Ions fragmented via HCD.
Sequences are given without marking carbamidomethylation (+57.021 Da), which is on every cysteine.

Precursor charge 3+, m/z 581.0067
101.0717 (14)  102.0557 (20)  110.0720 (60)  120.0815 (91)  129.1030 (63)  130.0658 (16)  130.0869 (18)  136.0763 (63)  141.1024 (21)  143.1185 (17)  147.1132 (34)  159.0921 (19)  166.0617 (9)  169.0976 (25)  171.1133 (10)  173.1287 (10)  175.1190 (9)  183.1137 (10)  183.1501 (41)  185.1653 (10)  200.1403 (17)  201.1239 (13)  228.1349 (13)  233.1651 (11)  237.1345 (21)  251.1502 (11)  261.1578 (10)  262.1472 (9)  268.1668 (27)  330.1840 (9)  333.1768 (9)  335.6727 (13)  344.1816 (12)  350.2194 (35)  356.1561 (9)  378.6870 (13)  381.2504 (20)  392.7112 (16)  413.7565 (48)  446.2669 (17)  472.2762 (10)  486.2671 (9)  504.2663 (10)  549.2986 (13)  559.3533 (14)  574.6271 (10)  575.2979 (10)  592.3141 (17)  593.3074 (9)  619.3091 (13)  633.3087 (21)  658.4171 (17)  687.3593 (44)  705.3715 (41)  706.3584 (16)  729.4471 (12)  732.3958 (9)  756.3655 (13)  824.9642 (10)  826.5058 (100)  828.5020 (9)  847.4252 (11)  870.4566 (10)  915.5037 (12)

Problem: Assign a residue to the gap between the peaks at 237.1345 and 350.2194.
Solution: Spacing 113.0849 -> leucine or isoleucine (L/I), residue mass 113.0841.

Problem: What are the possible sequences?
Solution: {"VHLPNGSPIPAVLLAN(+0.98)K": "99%"}

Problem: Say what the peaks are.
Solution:
| m/z | ion |
|---|---|
| 110.0720 | imm. H |
| 129.1030 | y1-H2O |
| 130.0869 | y1-NH3 |
| 147.1132 | y1 |
| 237.1345 | b2 |
| 268.1668 | internal-PAV |
| 333.1768 | y3 |
| 344.1816 | b7-H2O++ |
| 350.2194 | b3 |
| 356.1561 | internal-PNGS |
| 381.2504 | internal-IPAV |
| 392.7112 | b8-H2O++ |
| 413.7565 | y8++ |
| 446.2669 | y4 |
| 559.3533 | y5 |
| 658.4171 | y6 |
| 687.3593 | b7-H2O |
| 705.3715 | b7 |
| 729.4471 | y7 |
| 826.5058 | y8 |
| 915.5037 | b9 |